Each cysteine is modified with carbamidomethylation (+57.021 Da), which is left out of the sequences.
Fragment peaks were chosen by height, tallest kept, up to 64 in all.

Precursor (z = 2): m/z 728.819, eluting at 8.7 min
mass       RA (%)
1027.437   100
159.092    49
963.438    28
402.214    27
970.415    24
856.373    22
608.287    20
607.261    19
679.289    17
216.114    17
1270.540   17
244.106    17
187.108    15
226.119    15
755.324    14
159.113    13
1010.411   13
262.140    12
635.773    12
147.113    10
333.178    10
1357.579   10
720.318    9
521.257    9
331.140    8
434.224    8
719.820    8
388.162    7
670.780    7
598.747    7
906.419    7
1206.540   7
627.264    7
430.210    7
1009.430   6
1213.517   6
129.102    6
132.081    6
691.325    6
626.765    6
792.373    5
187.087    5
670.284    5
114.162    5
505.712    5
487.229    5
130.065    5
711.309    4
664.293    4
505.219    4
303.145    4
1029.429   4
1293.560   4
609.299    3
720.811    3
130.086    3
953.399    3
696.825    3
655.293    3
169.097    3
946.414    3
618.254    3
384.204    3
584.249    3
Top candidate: VSGWGNTM[Oxidation]SSTADK, good
Chemical formula: C59H93N17O24S
Calculated mass: 1455.6300 Da
Share of listed intensity explained: 86%
Backbone bonds with an ion: 13 of 13
Ion assignments: 147.11 (y1); 262.14 (y2); 333.18 (y3); 434.22 (y4); 521.26 (y5); 608.29 (y6); 755.32 (y7); 856.37 (y8); 970.42 (y9); 1027.44 (y10); 1213.52 (y11); 607.26 (y11++); 1270.54 (y12); 635.77 (y12++); 1357.58 (y13); 679.29 (y13++); 187.11 (b2); 430.21 (b4); 487.23 (b5); 129.10 (y1-H2O); 130.09 (y1-NH3); 691.33 (y7-CH4SO); 792.37 (y8-CH4SO); 906.42 (y9-CH4SO); 963.44 (y10-CH4SO); 1009.43 (y10-H2O); 1010.41 (y10-NH3); 505.22 (y10-H2O++); 505.71 (y10-NH3++); 598.75 (y11-NH3++); 1206.54 (y12-CH4SO); 626.77 (y12-H2O++); 627.26 (y12-NH3++); 670.28 (y13-H2O++); 670.78 (y13-NH3++); 169.10 (b2-H2O); 226.12 (b3-H2O); 584.25 (b6-NH3); 159.11 (a2); 402.21 (a4); 696.83 (prec-CH4SO++); 719.82 (prec-H2O++); 331.14 (internal SGW); 388.16 (internal SGWG); 159.09 (W immonium); 720.32 (prec-H2O++ 13C)

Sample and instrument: The sample was sourced from Scophthalmus maximus. Sample details: material: liver lipid droplets; time: 48 hours post-injection; treatment: PBS injection (control). The proteins were cleaved with trypsin. Spectra from Q Exactive HF, fragmentation method HCD.